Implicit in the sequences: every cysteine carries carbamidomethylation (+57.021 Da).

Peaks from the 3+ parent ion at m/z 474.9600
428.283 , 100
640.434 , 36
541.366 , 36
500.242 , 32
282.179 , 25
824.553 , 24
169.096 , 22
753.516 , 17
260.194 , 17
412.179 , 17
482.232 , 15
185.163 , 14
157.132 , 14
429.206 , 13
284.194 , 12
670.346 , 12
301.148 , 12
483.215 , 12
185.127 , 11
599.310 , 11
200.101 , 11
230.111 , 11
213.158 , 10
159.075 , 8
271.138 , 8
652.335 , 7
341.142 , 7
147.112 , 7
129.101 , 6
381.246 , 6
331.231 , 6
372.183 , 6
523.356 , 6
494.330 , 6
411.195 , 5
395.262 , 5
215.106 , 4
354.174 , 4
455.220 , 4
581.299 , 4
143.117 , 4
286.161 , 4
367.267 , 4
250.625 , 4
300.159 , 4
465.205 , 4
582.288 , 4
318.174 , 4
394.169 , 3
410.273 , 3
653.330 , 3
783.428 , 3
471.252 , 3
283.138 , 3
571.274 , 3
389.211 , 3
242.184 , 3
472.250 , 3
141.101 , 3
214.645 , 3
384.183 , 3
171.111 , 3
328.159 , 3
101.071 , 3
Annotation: 147.112 is y1, 260.194 is y2, 331.231 is y3, 428.283 is y4, 214.645 is y4 2+, 541.366 is y5, 640.434 is y6, 753.516 is y7, 824.553 is y8, 159.075 is b2, 230.111 is b3, 301.148 is b4, 429.206 is b5, 500.242 is b6, 599.310 is b7, 670.346 is b8, 783.428 is b9, 129.101 is y1-H2O, 242.184 is y2-H2O, 410.273 is y4-H2O, 283.138 is b4-H2O, 411.195 is b5-H2O, 412.179 is b5-NH3, 482.232 is b6-H2O, 483.215 is b6-NH3, 581.299 is b7-H2O, 582.288 is b7-NH3, 652.335 is b8-H2O, 472.250 is a6, 141.101 is internal PA-CO, 143.117 is internal AV-CO, 157.132 is internal AL-CO, 169.096 is internal PA, 171.111 is internal AV, 185.127 is internal AL, 185.163 is internal LV-CO, 200.101 is internal AQ, 213.158 is internal LV, 271.138 is internal AAQ, 282.179 is internal LPA, 284.194 is internal VAL, 328.159 is internal GAAQ, 381.246 is internal VLPA, 395.262 is internal LPAL, 101.071 is imm(Q)
Peptide: TGAAQAVALVLPALK - very high, 99%
Modifications: none
Molecular formula: C65H115N17O18
Calculated monoisotopic mass: 1421.8606 Da
Precursor error: -1.7 ppm
Bonds covered: 13 of 14
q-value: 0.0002
Measured neutral mass: 1421.858 Da

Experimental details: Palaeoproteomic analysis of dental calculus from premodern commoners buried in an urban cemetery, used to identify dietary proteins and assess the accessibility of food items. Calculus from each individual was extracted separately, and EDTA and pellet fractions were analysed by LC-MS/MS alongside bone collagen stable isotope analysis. Sample details: organism: Homo sapiens; material: dental calculus (archaeological). Protein digestion was performed with trypsin. Instrument: Q Exactive Plus; fragmentation: HCD.